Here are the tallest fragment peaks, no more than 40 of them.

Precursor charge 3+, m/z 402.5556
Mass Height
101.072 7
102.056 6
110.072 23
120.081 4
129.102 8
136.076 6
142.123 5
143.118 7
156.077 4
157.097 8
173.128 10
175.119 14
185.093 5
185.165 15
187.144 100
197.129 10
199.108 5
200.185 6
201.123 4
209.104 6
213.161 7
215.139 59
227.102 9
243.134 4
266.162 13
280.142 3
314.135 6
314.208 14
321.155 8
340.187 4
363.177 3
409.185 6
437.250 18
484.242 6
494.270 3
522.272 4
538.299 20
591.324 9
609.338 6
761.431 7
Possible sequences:
- SPEIGLATVYR 99%
PTMs: none
Elemental formula: C54H88N14O17
Theoretical neutral mass: 1204.6452 Da
Mass error: -0.2 ppm
Bond coverage: 7 of 10
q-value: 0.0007
Protein's organism: Bacillus subtilis
Observed mass: 1204.645 Da
Explained peaks: 538.299 [y4], 437.250 [y3], 175.119 [y1], 591.324 [y5-H2O], 321.155 [y2-NH3], 157.097 [a2], 761.431 [y7-H2O], 102.056 [imm(E)], 314.135 [b3], 484.242 [b5], 609.338 [y5], 136.076 [imm(Y)], 185.093 [b2], 340.187 [internal-PEI]

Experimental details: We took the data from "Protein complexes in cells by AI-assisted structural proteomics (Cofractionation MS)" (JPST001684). Sample from Bacillus subtilis subsp. subtilis str. 168. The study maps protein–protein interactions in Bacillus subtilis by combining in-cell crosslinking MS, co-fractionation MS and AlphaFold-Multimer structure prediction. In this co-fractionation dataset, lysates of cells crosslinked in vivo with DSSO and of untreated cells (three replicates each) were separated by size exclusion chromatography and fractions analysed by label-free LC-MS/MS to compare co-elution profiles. Experimental condition: strain: 168. Enzyme used for proteolysis: trypsin. Mass spectrometer: Q Exactive.